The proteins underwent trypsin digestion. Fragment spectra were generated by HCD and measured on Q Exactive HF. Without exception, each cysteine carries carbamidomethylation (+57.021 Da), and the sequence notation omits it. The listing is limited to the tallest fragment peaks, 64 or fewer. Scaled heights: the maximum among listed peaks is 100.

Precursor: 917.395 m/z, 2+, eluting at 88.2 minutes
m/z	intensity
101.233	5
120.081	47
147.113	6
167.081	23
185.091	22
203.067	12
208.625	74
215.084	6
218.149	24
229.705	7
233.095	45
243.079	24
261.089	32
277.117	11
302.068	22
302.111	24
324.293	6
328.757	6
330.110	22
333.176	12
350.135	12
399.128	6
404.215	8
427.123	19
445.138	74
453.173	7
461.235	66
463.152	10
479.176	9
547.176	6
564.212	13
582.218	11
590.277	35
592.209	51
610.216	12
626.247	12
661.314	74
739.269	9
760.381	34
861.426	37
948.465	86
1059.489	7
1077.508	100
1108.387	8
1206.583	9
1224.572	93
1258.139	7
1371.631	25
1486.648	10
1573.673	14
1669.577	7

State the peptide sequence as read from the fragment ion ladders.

Precursor (2+) at m/z 917.395: neutral mass 1832.775 Da.

y ions read from the C-terminal end; the starting point is water plus a proton (19.018):
y1 147.113: +128.095 = K
y2 218.149: +71.036 = A
y3 333.176: +115.027 = D
y4 404.215: +71.039 = A
y5 461.235: +57.020 = G
y6 590.277: +129.042 = E
y7 661.314: +71.037 = A
y8 760.381: +99.067 = V
y9 861.426: +101.045 = T
y10 948.465: +87.039 = S
y11 1077.508: +129.043 = E
y12 1224.572: +147.064 = F
y13 1371.631: +147.059 = F
y14 1486.648: +115.017 = D
y15 1573.673: +87.025 = S
Delta mass, final y ion to intact peptide (MH+): 260.11 = a gap (could be L/I + M(+15.99), or P + Y, in either order)

Start at 1.007 (a proton) and follow the b series from the N-terminus:
b2 261.089: +260.082 = a gap (could be E + M, in either order)
b4 463.152: +202.063 = a gap (could be A + M, or D + S, in either order)
b5 610.216: +147.064 = F

Combined: (260.082 Da)SDFFESTVAEGADAK. These steps give only the mass of each gap.

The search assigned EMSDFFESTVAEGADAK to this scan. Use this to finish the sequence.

Gap 260.082 -> EM (260.083)
Its calculated mass is 1832.777 Da, and the precursor gives 1832.775.

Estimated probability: 0.99
Annotation:
* 147.11 = y1
* 218.15 = y2
* 333.18 = y3
* 404.22 = y4
* 461.24 = y5
* 590.28 = y6
* 661.31 = y7
* 760.38 = y8
* 861.43 = y9
* 948.47 = y10
* 1077.51 = y11
* 1224.57 = y12
* 1371.63 = y13
* 1486.65 = y14
* 1573.67 = y15
* 261.09 = b2
* 463.15 = b4
* 610.22 = b5
* 1059.49 = y11-H2O
* 1206.58 = y12-H2O
* 243.08 = b2-H2O
* 330.11 = b3-H2O
* 445.14 = b4-H2O
* 592.21 = b5-H2O
* 739.27 = b6-H2O
* 233.10 = a2
* 582.22 = a5
* 203.07 = internal-SD
* 277.12 = internal-FE
* 350.14 = internal-SDF
* 120.08 = imm. F